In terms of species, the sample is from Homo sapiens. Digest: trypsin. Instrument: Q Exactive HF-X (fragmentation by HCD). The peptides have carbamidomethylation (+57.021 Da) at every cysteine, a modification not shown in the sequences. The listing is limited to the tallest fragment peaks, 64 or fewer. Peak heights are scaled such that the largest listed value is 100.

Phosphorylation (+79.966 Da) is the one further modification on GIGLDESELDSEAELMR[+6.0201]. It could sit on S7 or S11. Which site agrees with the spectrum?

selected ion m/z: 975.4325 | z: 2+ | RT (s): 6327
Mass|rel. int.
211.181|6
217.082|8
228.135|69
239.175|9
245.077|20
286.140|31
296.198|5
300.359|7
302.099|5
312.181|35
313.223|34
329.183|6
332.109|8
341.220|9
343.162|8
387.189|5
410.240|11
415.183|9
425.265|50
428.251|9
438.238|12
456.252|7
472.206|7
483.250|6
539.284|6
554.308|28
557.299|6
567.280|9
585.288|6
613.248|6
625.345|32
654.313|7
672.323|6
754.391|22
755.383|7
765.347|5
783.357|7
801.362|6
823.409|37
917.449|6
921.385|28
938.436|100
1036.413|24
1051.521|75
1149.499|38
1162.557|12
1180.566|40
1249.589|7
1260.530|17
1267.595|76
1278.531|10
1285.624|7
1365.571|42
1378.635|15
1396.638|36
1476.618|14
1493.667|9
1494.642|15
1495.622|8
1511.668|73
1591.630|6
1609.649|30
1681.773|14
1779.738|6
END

The site of modification is S11; the peptide is GIGLDESELDS[+79.9663]EAELMR[+6.0201]. y7 at 921.385, y8 at 1036.413 and y9 at 1149.499 can be matched with the modification on S11, but not with it on S7.

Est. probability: 0.99
Labelled peaks:
m/z 938.436: y8-H3PO4
m/z 1267.595: y11-H3PO4
m/z 1051.521: y9-H3PO4
m/z 1511.668: y13-H3PO4
m/z 228.135: b3
m/z 425.265: y3
m/z 1365.571: y11
m/z 1180.566: y10-H3PO4
m/z 1149.499: y9
m/z 823.409: y7-H3PO4
m/z 1396.638: y12-H3PO4
m/z 312.181: y2
m/z 313.223: a4
m/z 625.345: y5
m/z 286.140: internal GLD
m/z 1609.649: y13
m/z 921.385: y7
m/z 554.308: y4
m/z 1036.413: y8
m/z 754.391: y6
m/z 245.077: internal DE
m/z 1260.530: y10-H2O
m/z 1681.773: y15-H3PO4
m/z 1476.618: y12-H2O
m/z 438.238: b5-H2O
m/z 1278.531: y10
m/z 567.280: b6-H2O
m/z 415.183: internal GLDE
m/z 341.220: b4
m/z 428.251: a5
m/z 332.109: internal DES
m/z 217.082: internal ES
m/z 783.357: b8-H2O
m/z 456.252: b5
m/z 654.313: b7-H2O
m/z 1779.738: y15
m/z 585.288: b6
m/z 801.362: b8
m/z 1591.630: y13-H2O
m/z 672.323: b7